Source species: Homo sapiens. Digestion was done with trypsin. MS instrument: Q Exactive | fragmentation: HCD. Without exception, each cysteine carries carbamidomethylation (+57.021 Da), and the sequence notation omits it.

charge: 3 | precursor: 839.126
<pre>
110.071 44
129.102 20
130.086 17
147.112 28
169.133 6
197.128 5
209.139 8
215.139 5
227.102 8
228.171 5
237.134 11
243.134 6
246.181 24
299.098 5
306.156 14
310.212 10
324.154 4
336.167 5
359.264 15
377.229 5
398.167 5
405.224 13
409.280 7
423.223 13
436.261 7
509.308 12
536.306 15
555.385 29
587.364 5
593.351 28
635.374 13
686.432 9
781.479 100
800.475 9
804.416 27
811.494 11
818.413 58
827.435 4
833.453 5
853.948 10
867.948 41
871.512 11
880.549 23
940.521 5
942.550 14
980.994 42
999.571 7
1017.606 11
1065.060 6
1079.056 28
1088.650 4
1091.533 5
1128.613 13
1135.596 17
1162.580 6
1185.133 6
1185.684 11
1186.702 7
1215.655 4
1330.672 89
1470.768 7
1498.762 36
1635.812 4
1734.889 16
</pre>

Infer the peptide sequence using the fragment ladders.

Since the precursor at m/z 839.126 has charge 3+, its neutral mass is 2514.356 Da.

y series, C-terminal residue first, counted from water plus a proton (19.018):
y1 147.112: +128.094 = K
y2 246.181: +99.069 = V
y3 359.264: +113.083 = L/I
y5 555.385: +196.121 = maybe P + V; order not shown
y7 781.479: +226.094 = maybe E + P; order not shown
y8 880.549: +99.070 = V
y9 1017.606: +137.057 = H
y10 1088.650: +71.044 = A
Mass difference, last y ion to MH+: 1426.71 = an open gap

The b series goes from the N-terminus, and its starting value is a proton (1.007):
b? 587.364: +586.357 = an open gap
b? 686.432: +99.068 = V
b? 800.475: +114.043 = N
b? 871.512: +71.037 = A
b? 942.550: +71.038 = A
b? 999.571: +57.021 = G
b? 1128.613: +129.042 = E
b? 1215.655: +87.042 = S
b? 1330.672: +115.017 = D
b? 1498.762: +168.090 = maybe A + P; order not shown
b? 1635.812: +137.050 = H
b? 1734.889: +99.077 = V

b 1330.672 plus y 1088.650 differs from the neutral mass plus two protons by 97.05 = P

Combined: [586.357]VNAAGESDPAHV[226.094][196.121]LVK. These steps give only the mass of each gap. Mass does not tell L from I, so L stands for either.

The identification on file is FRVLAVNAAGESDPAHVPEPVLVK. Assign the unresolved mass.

586.357 Da is FRVLA, whose residues add up to 586.359.
226.094 Da is PE, whose residues add up to 226.095.
196.121 Da is PV, whose residues add up to 196.121.
The peptide's calculated mass is 2514.359 Da.

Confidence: 99%
Peak identities: 781.48 -> y7; 1330.67 -> b13; 818.41 -> b16^2; 110.07 -> Imm-H; 980.99 -> b19^2; 867.95 -> b17^2; 1498.76 -> b15; 555.39 -> y5; 147.11 -> y1; 1079.06 -> b21^2; 593.35 -> y11^2; 246.18 -> y2; 880.55 -> y8; 129.10 -> y1-H2O; 1135.60 -> b22^2; 130.09 -> y1-NH3; 1734.89 -> b17; 536.31 -> int PEPVL; 359.26 -> y3; 942.55 -> b9; 306.16 -> int PAH; 635.37 -> int PEPVLV; 405.22 -> int PAHV; 1128.61 -> b11; 423.22 -> int VPEP; 509.31 -> y9^2; 871.51 -> b8; 1017.61 -> y9; 237.13 -> int HV; 310.21 -> int PVL; 800.48 -> b7; 686.43 -> b6; 209.14 -> int HV-CO; 227.10 -> int PE; 436.26 -> b8^2; 1470.77 -> a15; 999.57 -> b10; 409.28 -> int PVLV; 1185.13 -> b23^2; 169.13 -> int VP-CO; 833.45 -> precursor-NH3^3; 228.17 -> y2-H2O; 197.13 -> int VP; 587.36 -> b5; 1215.66 -> b12; 324.15 -> int PEP; 1088.65 -> y10; 1635.81 -> b16